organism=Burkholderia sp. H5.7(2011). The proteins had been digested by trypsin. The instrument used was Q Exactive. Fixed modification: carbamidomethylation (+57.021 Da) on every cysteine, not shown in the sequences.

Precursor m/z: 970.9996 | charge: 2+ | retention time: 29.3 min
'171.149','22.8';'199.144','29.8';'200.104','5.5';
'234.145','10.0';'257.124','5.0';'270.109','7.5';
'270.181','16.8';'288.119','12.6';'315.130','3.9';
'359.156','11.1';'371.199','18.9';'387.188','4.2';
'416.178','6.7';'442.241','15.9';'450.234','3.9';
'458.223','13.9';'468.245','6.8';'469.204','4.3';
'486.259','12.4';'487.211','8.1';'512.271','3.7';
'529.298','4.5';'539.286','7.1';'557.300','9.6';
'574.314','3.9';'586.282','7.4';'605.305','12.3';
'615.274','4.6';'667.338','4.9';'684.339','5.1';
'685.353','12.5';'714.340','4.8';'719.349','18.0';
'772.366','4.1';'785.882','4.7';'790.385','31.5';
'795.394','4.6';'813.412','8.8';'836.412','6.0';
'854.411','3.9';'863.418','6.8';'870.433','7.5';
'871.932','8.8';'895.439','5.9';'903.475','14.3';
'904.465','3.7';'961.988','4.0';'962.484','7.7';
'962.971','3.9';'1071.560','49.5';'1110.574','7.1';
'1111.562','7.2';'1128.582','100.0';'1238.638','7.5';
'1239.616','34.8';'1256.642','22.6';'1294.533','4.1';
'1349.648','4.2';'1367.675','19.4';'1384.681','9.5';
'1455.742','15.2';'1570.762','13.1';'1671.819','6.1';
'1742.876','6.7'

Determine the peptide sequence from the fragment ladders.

The precursor m/z of 970.9996 at charge 2+ translates to a neutral mass of 1939.985 Da.

The y ladder begins at 19.018 (water plus a proton) and is read from the C-terminus:
y2 234.145: +215.127 = maybe K + S; order not shown
y3 371.199: +137.054 = H
y4 442.241: +71.042 = A
y5 605.305: +163.064 = Y
y6 719.349: +114.044 = N
y7 790.385: +71.036 = A
y8 903.475: +113.090 = L/I
y10 1071.560: +168.085 = maybe A + P; order not shown
y11 1128.582: +57.022 = G
y12 1256.642: +128.060 = Q
y13 1384.681: +128.039 = Q
From the final y ion to the whole peptide (MH+): 556.31 = a gap, not read here

b series (read from the N-terminus; start 1.007, a proton):
b2 199.144: +198.137 = maybe V + V
b3 270.181: +71.037 = A
b5 486.259: +216.078 = maybe D + T, or E + S; order not shown
b6 557.300: +71.041 = A
b7 685.353: +128.053 = Q
b8 813.412: +128.059 = Q
b9 870.433: +57.021 = G

Reading, N- to C-terminus: <gap 198.137>A<gap 216.078>AQQG<gap 168.085>LANYAH<gap 215.127> (unresolved stretches are given as masses). Each L may be isoleucine.

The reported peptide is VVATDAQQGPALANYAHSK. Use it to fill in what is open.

198.137 = VV (calculated 198.137)
216.078 = TD (calculated 216.075)
168.085 = PA (calculated 168.090)
215.127 = SK (calculated 215.127)
Total: 1939.975 Da calculated, 1939.985 Da from the precursor.

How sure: secure
Assigned peaks: y2 = 234.145, y3 = 371.199, y4 = 442.241, y5 = 605.305, y6 = 719.349, y7 = 790.385, y8 = 903.475, y10 = 1071.560, y11 = 1128.582, y12 = 1256.642, y13 = 1384.681, y14 = 1455.742, y15^2 = 785.882, y16 = 1671.819, y16^2 = 836.412, y17 = 1742.876, y17^2 = 871.932, b2 = 199.144, b3 = 270.181, b5 = 486.259, b6 = 557.300, b7 = 685.353, b8 = 813.412, b9 = 870.433, b16 = 1570.762, y7-H2O = 772.366, y11-H2O = 1110.574, y11-NH3 = 1111.562, y12-H2O = 1238.638, y12-NH3 = 1239.616, y13-NH3 = 1367.675, y13-NH3^2 = 684.339, y17-NH3^2 = 863.418, b5-H2O = 468.245, b6-H2O = 539.286, b7-H2O = 667.338, b8-H2O = 795.394, a2 = 171.149, a6 = 529.298, p-H2O^2 = 961.988, p-NH3^2 = 962.484, int. AQ = 200.104, int. QQ = 257.124, int. ATD-H2O = 270.109, int. ATD = 288.119, int. DAQ = 315.130, int. ATDA = 359.156, int. VATD = 387.188, int. TDAQ = 416.178